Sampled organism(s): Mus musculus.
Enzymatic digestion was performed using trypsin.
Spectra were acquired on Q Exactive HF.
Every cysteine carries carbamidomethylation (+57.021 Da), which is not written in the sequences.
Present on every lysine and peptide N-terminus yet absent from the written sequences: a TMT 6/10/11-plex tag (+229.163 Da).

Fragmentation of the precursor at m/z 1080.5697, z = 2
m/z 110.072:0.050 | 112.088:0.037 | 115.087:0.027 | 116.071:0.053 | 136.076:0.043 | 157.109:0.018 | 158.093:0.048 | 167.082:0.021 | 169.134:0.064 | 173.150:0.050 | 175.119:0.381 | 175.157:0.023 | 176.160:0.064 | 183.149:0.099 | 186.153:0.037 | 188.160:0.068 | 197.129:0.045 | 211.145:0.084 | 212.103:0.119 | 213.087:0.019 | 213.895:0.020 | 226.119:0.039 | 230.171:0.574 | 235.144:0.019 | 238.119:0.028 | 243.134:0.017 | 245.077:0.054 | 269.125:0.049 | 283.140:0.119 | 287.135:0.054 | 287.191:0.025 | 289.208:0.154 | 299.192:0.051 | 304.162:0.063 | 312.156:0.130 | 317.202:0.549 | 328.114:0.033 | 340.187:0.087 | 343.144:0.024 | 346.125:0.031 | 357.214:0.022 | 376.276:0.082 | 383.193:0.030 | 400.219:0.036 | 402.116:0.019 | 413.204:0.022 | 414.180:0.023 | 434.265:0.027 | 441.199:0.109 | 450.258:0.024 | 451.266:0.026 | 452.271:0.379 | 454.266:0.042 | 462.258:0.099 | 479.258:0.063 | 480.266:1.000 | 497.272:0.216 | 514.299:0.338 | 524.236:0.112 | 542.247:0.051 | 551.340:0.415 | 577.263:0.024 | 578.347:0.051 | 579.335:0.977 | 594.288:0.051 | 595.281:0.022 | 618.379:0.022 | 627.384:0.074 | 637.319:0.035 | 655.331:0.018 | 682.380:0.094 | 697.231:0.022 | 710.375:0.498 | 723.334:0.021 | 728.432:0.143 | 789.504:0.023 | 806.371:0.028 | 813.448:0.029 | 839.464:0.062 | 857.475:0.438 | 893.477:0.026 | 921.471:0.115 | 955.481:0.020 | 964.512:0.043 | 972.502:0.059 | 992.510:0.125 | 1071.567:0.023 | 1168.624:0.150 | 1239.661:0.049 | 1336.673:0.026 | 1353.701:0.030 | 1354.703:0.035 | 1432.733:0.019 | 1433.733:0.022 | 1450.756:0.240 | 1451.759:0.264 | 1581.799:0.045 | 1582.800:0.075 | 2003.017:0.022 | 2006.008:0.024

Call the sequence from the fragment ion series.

The precursor appears at m/z 1080.5697 with charge 2+; its neutral mass is 2159.125 Da.

y series, C-terminal residue first, counted from water plus a proton (19.018):
y1 175.119: +156.101 = R
y2 304.162: +129.043 = E
y4 514.299: +210.137 = a gap, perhaps L/I + P
y5 627.384: +113.085 = L/I
y6 728.432: +101.048 = T
y7 857.475: +129.043 = E
y8 972.502: +115.027 = D
y9 1071.567: +99.065 = V
y10 1168.624: +97.057 = P
y11 1239.661: +71.037 = A
y12 1353.701: +114.040 = N
y13 1450.756: +97.055 = P
y14 1581.799: +131.043 = M
From the last y ion up to MH+: 578.33 = an unread stretch

Reading from the N-terminal end, the b series starts at a proton (1.007):
b1 317.202: +316.195 = S with the terminal +229.16
b2 480.266: +163.064 = Y
b3 579.335: +99.069 = V
b4 710.375: +131.040 = M
b6 921.471: +211.096 = a gap, perhaps N + P
b7 992.510: +71.039 = A

From these steps alone: SYVMPNAPVDETL<210.137>ER. Each L may be isoleucine.

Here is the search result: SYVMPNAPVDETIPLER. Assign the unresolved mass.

PL weighs 210.137, for the gap of 210.137.
Peptide mass: 2159.114 Da (calculated).

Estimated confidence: very high, 99%
Fragment assignments:
  175.119 y_1
  304.162 y_2
  514.299 y_4
  627.384 y_5
  728.432 y_6
  857.475 y_7
  972.502 y_8
  1071.567 y_9
  1168.624 y_10
  1239.661 y_11
  1353.701 y_12
  1450.756 y_13
  1581.799 y_14
  317.202 b_1
  480.266 b_2
  579.335 b_3
  710.375 b_4
  921.471 b_6
  992.510 b_7
  157.109 y_1-18
  158.093 y_1-17
  287.135 y_2-17
  400.219 y_3-17
  497.272 y_4-17
  839.464 y_7-18
  955.481 y_8-17
  1336.673 y_12-17
  1433.733 y_13-17
  462.258 b_2-18
  289.208 a_1
  452.271 a_2
  551.340 a_3
  682.380 a_4
  893.477 a_6
  964.512 a_7
  169.134 int(PV-28)
  183.149 int(IP-28)
  197.129 int(PV)
  211.145 int(IP)
  212.103 int(PN)
  243.134 int(LE)
  245.077 int(DE)
  283.140 int(PNA)
  312.156 int(PVD)
  328.114 int(DET-18)
  340.187 int(PLE)
  343.144 int(MPN)
  346.125 int(DET)
  383.193 int(APVD)
  414.180 int(MPNA)
  441.199 int(PVDE)
  542.247 int(PVDET)
  594.288 int(PNAPVD)
  655.331 int(PVDETI)
  112.088 immonium R-17
  136.076 immonium Y
  230.171 intact tag
  1354.703 y_12 13C
  1451.759 y_13 13C
  1582.800 y_14 13C